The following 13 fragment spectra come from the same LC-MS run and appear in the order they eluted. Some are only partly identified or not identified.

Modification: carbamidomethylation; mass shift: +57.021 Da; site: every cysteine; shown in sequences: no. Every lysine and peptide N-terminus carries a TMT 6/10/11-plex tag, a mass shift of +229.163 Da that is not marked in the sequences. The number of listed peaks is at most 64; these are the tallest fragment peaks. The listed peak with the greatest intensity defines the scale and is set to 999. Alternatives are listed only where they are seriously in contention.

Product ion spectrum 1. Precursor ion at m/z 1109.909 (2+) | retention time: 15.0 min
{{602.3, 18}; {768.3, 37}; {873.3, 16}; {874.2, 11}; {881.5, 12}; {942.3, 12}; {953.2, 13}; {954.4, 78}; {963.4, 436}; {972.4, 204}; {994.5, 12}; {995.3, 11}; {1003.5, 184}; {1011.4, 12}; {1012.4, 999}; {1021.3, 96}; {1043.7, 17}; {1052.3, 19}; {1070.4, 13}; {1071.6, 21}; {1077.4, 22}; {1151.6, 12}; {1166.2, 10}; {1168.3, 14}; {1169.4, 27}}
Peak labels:
1169.4  b8-H3PO4+
Ranking: {"ENES(+79.97)S(+79.97)DSEEEVS(+79.97)RPR": "35%", "ENES(+79.97)SDS(+79.97)EEEVS(+79.97)RPR": "20%", "ENESS(+79.97)DS(+79.97)EEEVS(+79.97)RPR": "15%", "ENES(+79.97)S(+79.97)DS(+79.97)EEEVSRPR": "10%", "another sequence or form": "20%"}
The site of the modification is ambiguous.

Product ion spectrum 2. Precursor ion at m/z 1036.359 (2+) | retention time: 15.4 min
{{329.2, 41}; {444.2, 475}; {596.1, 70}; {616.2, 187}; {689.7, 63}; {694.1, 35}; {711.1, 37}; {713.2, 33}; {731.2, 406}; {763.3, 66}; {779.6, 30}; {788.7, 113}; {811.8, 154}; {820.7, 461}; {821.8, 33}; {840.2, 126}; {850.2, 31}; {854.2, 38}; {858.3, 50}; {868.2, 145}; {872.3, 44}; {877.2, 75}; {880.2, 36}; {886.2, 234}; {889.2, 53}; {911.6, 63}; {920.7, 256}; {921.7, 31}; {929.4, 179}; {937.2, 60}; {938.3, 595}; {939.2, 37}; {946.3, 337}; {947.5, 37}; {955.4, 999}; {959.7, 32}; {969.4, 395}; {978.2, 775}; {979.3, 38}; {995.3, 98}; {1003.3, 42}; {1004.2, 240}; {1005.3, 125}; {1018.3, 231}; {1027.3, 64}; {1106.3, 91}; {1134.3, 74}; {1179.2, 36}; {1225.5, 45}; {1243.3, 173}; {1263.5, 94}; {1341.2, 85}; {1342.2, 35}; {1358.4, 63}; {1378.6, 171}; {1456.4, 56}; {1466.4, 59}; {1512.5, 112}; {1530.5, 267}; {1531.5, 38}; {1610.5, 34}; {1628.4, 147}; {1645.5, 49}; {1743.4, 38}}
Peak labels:
329.2  b1+
444.2  b2+
596.1  y5-H3PO4+
616.2  b4+
694.1  y5+
711.1  y6-H3PO4+
713.2  b5-H2O+
731.2  b5+
811.8  b12-H2O++
820.7  b12++
840.2  y7-H3PO4+
850.2  b6-H2O+
868.2  b6+
872.3  y14++
886.2  b13++
920.7  b14-H3PO4++
938.3  y7+
939.2  y7+ isotope
969.4  y8-H3PO4+
1027.3  prec-H2O++
1106.3  y9-H3PO4+
1134.3  b8+
1243.3  y10-H3PO4+
1263.5  b9+
1341.2  y10+
1342.2  y10+ isotope
1358.4  y11-H3PO4+
1378.6  b10+
1456.4  y11+
1530.5  y13-H3PO4+
1531.5  y13-H3PO4+ isotope
1610.5  y13-H2O+
1628.4  y13+
1645.5  y14-H3PO4+
1743.4  y14+
Ranking: {"VN(+0.98)GDDHHEEDM(+15.99)DMS(+79.97)D": "90%"}

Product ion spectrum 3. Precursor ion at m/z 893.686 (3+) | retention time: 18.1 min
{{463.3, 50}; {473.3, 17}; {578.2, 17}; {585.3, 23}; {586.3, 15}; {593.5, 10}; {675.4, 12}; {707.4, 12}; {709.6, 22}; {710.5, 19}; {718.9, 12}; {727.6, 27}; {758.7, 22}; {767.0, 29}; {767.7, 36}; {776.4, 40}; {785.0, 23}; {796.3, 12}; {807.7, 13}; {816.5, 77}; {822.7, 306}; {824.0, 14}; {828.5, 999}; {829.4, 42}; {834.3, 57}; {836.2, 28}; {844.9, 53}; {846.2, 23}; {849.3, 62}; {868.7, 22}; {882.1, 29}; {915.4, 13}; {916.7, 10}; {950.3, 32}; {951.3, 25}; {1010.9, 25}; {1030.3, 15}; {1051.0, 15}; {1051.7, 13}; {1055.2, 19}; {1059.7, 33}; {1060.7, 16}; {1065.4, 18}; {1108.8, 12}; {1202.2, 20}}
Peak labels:
463.3  y2+
758.7  b11-H3PO4++
776.4  y10++
785.0  y11-H3PO4++
816.5  b12-H3PO4++
836.2  y5+
950.3  y6+
951.3  y6+ isotope
1059.7  b16-H3PO4++
Ranking: {"QN(+0.98)GSNDS(+79.97)DRYS(+79.97)DNEEDSK": "70%", "another sequence or form": "30%"}

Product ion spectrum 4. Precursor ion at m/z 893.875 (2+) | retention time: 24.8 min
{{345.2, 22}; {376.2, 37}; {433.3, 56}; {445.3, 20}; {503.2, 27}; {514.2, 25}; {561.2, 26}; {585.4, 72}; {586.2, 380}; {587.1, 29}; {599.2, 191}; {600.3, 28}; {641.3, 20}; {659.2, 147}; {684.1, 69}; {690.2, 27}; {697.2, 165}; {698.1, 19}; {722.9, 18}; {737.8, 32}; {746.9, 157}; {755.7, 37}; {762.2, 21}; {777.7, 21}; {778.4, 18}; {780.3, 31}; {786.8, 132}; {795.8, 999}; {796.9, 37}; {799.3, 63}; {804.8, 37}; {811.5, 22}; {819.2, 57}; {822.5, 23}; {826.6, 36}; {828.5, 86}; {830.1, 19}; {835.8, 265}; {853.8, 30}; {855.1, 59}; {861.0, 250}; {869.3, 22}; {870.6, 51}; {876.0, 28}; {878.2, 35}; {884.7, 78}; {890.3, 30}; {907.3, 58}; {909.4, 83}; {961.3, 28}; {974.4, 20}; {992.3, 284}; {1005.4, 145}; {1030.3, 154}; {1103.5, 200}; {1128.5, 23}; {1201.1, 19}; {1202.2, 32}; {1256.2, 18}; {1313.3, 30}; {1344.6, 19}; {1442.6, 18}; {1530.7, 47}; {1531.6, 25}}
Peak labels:
376.2  y1+
445.3  y2-H3PO4+
503.2  b3+
586.2  b4-H3PO4+
587.1  b4-H3PO4+ isotope
599.2  y4-H3PO4+
684.1  b4+
697.2  y4+
698.1  y4+ isotope
780.3  y5-H3PO4+
811.5  b7-H3PO4+
878.2  y5+
909.4  b7+
992.3  b8-H3PO4+
1005.4  y8-H3PO4+
1103.5  y8+
1313.3  b11-H3PO4+
Ranking: {"GSET(+79.97)PGAT(+79.97)PGS(+79.97)K": "85%", "GS(+79.97)ETPGAT(+79.97)PGS(+79.97)K": "10%"}
The site of the modification is ambiguous.

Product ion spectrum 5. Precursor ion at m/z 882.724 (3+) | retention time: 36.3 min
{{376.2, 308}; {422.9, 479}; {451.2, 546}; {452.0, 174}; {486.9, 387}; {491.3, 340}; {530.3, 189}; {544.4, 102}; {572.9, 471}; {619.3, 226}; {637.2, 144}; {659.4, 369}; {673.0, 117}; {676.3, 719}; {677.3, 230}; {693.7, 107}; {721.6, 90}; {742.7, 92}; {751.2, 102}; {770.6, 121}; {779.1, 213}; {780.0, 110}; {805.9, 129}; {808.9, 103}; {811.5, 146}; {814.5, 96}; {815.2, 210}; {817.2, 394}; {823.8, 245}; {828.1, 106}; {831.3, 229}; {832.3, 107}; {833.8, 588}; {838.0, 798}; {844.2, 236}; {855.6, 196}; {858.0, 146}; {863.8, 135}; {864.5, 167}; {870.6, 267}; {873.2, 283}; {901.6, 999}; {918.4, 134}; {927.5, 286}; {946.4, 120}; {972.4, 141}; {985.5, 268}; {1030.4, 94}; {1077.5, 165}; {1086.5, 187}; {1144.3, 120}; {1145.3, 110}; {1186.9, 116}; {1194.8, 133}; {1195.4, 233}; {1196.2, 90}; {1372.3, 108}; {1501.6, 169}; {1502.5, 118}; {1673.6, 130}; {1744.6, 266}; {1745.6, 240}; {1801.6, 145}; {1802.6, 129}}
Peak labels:
376.2  y1+
422.9  y6++
451.2  y7++
486.9  y8++
491.3  y2+
530.3  b3+
544.4  y9++
572.9  y10++
619.3  y3+
637.2  y11++
659.4  b4+
673.0  y12++
676.3  y4+
677.3  y4+ isotope
751.2  b12++
823.8  b15-H3PO4++
831.3  b6+
832.3  b6+ isotope
864.5  y15++
873.2  b15++
901.6  b16++
918.4  b7+
972.4  y8+
1086.5  b21-H3PO4++
1372.3  b11+
1501.6  b12+
1502.5  b12+ isotope
1673.6  b14+
1744.6  b15+
1745.6  b15+ isotope
1801.6  b16+
1802.6  b16+ isotope
Ranking: {"NSVEGDSTS(+79.97)DAEGDAGPAGQDK as its M+1 isotope": "65%", "NSVEGDST(+79.97)SDAEGDAGPAGQDK as its M+1 isotope": "25%", "NSVEGDS(+79.97)TSDAEGDAGPAGQDK as its M+1 isotope": "10%"}
The site of the modification is ambiguous.

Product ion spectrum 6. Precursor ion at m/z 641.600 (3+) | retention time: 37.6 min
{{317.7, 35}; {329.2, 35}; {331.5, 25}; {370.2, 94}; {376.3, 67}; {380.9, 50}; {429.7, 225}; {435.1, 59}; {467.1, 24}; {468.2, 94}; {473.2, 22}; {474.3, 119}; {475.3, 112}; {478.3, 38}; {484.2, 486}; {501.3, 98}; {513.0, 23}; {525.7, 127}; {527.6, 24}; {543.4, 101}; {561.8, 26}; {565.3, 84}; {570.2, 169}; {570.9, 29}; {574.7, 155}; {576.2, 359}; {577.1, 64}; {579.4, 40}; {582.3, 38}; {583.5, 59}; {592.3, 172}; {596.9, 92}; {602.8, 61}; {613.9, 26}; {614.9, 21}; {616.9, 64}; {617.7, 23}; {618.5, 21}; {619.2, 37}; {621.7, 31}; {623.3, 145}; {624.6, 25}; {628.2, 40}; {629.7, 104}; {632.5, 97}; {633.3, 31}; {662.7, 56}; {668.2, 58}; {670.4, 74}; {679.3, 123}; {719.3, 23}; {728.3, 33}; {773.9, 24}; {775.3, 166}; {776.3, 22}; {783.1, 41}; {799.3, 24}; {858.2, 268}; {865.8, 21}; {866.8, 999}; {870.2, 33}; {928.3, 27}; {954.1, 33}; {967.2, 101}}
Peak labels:
370.2  b2-H3PO4+
468.2  b2+
478.3  b7-H3PO4++
484.2  y8++
501.3  y4+
525.7  y9-H3PO4++
565.3  b3+
570.2  y5-H3PO4+
574.7  y9++
579.4  b9-H3PO4++
582.3  y10-H3PO4++
662.7  b10-H3PO4++
668.2  y5+
679.3  y12-H3PO4++
728.3  y12++
775.3  b12-H3PO4++ or b5+
967.2  y8+
Ranking: {"GT(+79.97)PPLT(+79.97)PSDS(+79.97)PQTR": "95%"}

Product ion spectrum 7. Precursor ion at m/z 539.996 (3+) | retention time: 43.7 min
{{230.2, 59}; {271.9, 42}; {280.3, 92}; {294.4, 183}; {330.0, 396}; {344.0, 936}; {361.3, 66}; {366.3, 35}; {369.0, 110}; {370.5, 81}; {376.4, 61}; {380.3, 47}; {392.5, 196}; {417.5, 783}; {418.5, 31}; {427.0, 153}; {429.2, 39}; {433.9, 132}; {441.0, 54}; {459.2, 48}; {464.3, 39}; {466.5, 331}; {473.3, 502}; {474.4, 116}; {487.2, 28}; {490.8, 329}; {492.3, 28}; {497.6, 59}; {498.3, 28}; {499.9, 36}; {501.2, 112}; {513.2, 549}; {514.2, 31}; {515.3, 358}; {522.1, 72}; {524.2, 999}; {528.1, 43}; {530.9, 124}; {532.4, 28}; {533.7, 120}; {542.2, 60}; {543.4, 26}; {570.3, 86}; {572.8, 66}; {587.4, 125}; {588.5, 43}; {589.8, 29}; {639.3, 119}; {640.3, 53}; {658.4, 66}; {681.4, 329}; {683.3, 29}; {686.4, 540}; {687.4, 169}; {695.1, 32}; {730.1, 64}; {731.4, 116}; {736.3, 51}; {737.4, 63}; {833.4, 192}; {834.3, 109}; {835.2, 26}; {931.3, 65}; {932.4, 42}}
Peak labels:
294.4  b1++
344.0  b2++
369.0  y5-H3PO4++ or y4++
376.4  y1+
392.5  b3++
417.5  y5++ or y6-H3PO4++
441.0  b4++
466.5  y6++
473.3  y2+
474.4  y2+ isotope
524.2  b6-H3PO4++
533.7  prec-H2O+++
542.2  y3-H3PO4+
543.4  y3-H3PO4+ isotope
587.4  b1+
588.5  b1+ isotope
639.3  y4-H3PO4+
658.4  a2+
686.4  b2+
687.4  b2+ isotope
737.4  y4+
833.4  y6-H3PO4+
931.3  y6+
932.4  y6+ isotope
Ranking: {"KVPPPS(+79.97)PK as its M+1 isotope": "99%"}

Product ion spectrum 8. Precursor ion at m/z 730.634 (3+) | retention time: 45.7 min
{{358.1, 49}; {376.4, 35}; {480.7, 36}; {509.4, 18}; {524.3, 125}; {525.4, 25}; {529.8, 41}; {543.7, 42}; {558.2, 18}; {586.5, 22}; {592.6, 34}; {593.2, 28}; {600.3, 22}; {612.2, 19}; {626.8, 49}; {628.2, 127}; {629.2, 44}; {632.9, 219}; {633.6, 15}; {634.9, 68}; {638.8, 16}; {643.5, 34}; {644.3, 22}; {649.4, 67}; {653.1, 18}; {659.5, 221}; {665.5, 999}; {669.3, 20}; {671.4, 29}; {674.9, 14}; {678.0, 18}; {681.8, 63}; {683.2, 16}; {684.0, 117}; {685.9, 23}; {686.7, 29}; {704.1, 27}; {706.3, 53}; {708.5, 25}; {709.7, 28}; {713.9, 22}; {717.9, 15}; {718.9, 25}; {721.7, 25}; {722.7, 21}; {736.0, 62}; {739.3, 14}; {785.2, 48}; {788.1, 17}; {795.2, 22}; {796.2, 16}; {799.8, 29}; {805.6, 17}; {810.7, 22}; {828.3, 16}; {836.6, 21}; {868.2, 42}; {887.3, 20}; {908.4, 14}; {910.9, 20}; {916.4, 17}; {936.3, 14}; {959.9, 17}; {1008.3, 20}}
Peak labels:
358.1  b1+
480.7  b7-H3PO4++
524.3  b3-H3PO4+
525.4  b3-H3PO4+ isotope
628.2  y5+
629.2  y5+ isotope
632.9  b9-H2O++
649.4  b10-H3PO4++
684.0  y11-H2O++
708.5  b5-H3PO4+
Ranking: {"QPS(+79.97)PSHDGS(+79.97)LS(+79.97)PLQDR": "80%", "QPSPS(+79.97)HDGS(+79.97)LS(+79.97)PLQDR": "15%"}
The site of the modification is ambiguous.

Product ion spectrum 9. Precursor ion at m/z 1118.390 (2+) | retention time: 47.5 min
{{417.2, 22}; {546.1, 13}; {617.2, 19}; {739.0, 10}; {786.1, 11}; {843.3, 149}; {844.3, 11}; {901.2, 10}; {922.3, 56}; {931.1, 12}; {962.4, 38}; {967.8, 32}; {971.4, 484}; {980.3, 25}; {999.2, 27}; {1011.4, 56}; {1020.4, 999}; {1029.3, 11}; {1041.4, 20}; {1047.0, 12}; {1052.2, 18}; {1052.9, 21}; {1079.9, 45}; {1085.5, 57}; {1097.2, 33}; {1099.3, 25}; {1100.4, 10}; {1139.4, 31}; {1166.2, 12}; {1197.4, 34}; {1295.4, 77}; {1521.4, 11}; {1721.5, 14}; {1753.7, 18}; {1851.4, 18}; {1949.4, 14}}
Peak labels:
417.2  y3+
546.1  y4+
617.2  y5+
843.3  y7+
844.3  y7+ isotope
999.2  b7-H3PO4+
1041.4  y9-H3PO4+
1097.2  b7+
1139.4  y9+
1166.2  b8-H3PO4+
1295.4  b9-H3PO4+
1521.4  b11-H3PO4+
1721.5  b13-H3PO4+
1851.4  y15-H3PO4+
Ranking: {"GPPS(+79.97)S(+79.97)S(+79.97)DS(+79.97)EPEAELER": "85%", "another sequence or form": "15%"}

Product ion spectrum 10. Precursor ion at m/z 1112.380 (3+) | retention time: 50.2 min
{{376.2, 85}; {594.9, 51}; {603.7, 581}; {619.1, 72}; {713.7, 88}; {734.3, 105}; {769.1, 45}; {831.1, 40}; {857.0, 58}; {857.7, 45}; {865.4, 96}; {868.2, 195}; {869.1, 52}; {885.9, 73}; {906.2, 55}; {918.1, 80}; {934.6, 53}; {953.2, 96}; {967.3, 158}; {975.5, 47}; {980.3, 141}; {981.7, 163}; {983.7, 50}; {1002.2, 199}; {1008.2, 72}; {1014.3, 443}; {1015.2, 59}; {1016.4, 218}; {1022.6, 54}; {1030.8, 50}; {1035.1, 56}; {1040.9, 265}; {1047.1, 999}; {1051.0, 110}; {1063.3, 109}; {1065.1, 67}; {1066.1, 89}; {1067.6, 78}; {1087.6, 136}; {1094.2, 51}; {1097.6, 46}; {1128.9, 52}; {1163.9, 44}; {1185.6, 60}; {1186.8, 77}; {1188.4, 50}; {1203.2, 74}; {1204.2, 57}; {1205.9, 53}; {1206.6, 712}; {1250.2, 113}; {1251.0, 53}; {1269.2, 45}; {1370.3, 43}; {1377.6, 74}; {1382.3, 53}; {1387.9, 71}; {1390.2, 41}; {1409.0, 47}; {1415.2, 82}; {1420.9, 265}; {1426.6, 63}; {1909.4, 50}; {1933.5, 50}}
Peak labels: none
Ranking: no confident match

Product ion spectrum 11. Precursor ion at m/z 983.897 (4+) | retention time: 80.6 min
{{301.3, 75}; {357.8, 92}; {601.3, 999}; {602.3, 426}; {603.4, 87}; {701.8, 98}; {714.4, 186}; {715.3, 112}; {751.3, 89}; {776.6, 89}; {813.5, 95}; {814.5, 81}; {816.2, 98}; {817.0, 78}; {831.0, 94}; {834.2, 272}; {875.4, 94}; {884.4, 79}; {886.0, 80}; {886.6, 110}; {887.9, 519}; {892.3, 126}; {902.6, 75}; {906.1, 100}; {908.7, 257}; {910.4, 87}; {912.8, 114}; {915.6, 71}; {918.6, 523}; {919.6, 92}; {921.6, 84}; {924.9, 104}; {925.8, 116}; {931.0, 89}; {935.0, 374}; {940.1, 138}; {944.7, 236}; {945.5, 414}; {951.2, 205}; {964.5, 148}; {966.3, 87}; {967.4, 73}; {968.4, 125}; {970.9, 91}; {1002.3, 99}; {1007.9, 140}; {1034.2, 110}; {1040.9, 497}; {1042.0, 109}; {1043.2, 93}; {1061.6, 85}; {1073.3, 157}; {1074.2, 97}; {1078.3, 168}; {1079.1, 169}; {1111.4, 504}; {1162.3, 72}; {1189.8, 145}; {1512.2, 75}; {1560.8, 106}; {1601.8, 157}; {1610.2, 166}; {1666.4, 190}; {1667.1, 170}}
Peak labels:
301.3  y3++
357.8  y4++
601.3  y3+
602.3  y3+ isotope
714.4  y4+
715.3  y4+ isotope
813.5  y5+
912.8  y6+
1034.2  y16-H2O++
1560.8  b25-H3PO4++
1666.4  b26++
Ranking: {"EVEEDS(+79.97)EDEEMSEDEEDDSS(+79.97)GEEVVIPQK as its M+1 isotope": "25%", "EVEEDS(+79.97)EDEEMSEDEEDDS(+79.97)SGEEVVIPQK as its M+1 isotope": "25%", "EVEEDSEDEEMSEDEEDDS(+79.97)S(+79.97)GEEVVIPQK as its M+1 isotope": "10%", "EVEEDSEDEEMS(+79.97)EDEEDDSS(+79.97)GEEVVIPQK as its M+1 isotope": "10%", "another sequence or form": "30%"}
The site of the modification is ambiguous.

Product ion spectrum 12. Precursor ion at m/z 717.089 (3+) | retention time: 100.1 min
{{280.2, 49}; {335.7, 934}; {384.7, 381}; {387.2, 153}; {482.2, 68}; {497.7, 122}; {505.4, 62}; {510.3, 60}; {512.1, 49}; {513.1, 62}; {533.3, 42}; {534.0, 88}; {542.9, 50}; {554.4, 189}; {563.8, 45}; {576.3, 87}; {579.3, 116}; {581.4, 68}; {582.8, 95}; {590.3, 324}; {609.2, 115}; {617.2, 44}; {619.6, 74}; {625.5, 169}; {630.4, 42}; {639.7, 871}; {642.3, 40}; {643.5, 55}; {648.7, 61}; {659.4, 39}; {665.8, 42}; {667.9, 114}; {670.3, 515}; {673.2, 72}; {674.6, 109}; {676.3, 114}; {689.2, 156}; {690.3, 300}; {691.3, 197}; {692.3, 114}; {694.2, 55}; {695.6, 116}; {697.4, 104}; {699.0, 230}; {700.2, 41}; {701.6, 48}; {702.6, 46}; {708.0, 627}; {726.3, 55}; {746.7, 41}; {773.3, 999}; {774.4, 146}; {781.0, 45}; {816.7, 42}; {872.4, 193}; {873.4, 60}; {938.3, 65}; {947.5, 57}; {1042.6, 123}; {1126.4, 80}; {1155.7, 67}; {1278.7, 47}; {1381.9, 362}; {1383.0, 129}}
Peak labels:
335.7  b2-H3PO4++
384.7  b2++ or b3-H3PO4++
387.2  y7++
482.2  y4+
497.7  b4++
505.4  b5-H3PO4++
534.0  b6-H3PO4++
554.4  b5++
579.3  y5+
582.8  b6++
590.3  b7-H3PO4++
630.4  b7-H2O++
639.7  b7++ or b8-H3PO4++
659.4  y6-NH3+
670.3  b2-H3PO4+
676.3  y6+
689.2  b8++
773.3  y7+
774.4  y7+ isotope
872.4  y8+
873.4  y8+ isotope
1042.6  y10+
1155.7  y11+
1278.7  b8-H3PO4+
1381.9  y13+
1383.0  y13+ isotope
Ranking: {"KT(+79.97)PELGIVPPPPIPR": "99%"}

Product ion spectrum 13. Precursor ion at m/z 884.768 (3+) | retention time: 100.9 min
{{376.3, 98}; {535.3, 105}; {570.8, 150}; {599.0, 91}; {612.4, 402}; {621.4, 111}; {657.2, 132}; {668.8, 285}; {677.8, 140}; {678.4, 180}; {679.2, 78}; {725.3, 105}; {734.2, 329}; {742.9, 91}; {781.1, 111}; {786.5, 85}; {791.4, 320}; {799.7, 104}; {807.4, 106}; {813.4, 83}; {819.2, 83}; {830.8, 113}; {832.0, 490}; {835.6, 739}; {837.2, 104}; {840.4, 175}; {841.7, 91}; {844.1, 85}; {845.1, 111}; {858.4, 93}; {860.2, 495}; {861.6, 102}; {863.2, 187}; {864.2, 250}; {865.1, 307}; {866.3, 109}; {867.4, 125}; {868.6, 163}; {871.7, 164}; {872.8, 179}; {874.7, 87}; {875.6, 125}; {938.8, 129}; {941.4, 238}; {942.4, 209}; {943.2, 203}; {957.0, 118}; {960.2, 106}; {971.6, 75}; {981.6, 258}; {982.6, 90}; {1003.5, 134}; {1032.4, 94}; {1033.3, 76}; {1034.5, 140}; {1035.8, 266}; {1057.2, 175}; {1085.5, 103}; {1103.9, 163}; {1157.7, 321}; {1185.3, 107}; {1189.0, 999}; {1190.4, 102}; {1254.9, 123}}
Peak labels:
535.3  b8++
570.8  b9++
612.4  b10-H2O++
621.4  b10++
677.8  b11++
734.2  b12++
791.4  b13++
845.1  y6+
1185.3  y9+
Ranking: {"QGAIYHGLATLLNQ(+0.98)PS(+79.97)PMM(+15.99)QR": "45%", "QGAIYHGLATLLNQPS(+79.97)PMM(+15.99)Q(+0.98)R": "15%", "QGAIYHGLATLLN(+0.98)QPS(+79.97)PMM(+15.99)QR": "5%", "another sequence or form": "35%"}

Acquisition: Species: Homo sapiens. Conditions of this sample: strain: HEK293T; material: cells; extract: phosphopeptide enrichment (Fe-NTA); fraction: 1. The proteins underwent trypsin digestion. Spectra were recorded on Orbitrap Fusion Lumos using CID fragmentation. Fragments were measured at unit resolution, so match them within 0.5 m/z.